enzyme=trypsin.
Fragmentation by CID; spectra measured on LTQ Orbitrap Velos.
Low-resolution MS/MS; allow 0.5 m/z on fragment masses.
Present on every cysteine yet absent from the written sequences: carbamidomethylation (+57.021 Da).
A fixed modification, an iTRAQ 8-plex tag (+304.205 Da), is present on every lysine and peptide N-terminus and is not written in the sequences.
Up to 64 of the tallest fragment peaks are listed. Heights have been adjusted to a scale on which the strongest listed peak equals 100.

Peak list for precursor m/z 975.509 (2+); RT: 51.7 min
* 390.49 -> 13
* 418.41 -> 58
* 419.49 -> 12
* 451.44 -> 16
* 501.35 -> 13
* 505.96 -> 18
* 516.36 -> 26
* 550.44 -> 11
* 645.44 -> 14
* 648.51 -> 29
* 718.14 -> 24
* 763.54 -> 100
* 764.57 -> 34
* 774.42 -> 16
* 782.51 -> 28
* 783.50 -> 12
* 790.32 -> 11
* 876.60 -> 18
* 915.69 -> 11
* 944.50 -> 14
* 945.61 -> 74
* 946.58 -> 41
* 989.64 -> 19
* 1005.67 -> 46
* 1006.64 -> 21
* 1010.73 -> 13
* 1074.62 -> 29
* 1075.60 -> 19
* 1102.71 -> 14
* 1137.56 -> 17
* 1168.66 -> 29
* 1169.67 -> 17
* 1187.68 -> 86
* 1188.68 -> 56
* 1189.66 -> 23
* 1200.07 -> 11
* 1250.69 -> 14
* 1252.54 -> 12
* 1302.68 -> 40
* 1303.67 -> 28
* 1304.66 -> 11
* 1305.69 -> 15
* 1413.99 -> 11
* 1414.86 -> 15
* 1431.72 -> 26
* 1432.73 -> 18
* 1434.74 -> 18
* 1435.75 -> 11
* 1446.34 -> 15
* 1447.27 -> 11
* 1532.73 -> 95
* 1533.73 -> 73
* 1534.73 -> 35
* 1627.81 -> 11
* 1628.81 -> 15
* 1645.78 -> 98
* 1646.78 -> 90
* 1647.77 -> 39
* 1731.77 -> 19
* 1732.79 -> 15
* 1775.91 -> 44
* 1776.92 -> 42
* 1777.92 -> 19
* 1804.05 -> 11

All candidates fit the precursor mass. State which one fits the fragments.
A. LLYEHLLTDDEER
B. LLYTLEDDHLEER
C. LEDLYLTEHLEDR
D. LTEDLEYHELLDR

Choice D (LTEDLEYHELLDR). b and y ions with a match: 5 for A, 4 for B, 4 for C and 20 for D.

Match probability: 0.99
Identified fragments: y4 at 516.36, y5 at 645.44, y6 at 782.51, y7 at 945.61, y8 at 1074.62, y9 at 1187.68, y10 at 1302.68, y11 at 1431.72, y12 at 1532.73, b1 at 418.41, b3 at 648.51, b4 at 763.54, b5 at 876.60, b6 at 1005.67, b7 at 1168.66, b8 at 1305.69, b9 at 1434.74, b9++ at 718.14, b12 at 1775.91, b2-H2O at 501.35, a1 at 390.49, b1 13C at 419.49, b4 13C at 764.57, y6 13C at 783.50, y7 13C at 946.58, b6 13C at 1006.64, y8 13C at 1075.60, y9 13C at 1188.68, y10 13C at 1303.67, y11 13C at 1432.73, b9 13C at 1435.75, y12 13C at 1533.73, b12 13C at 1776.92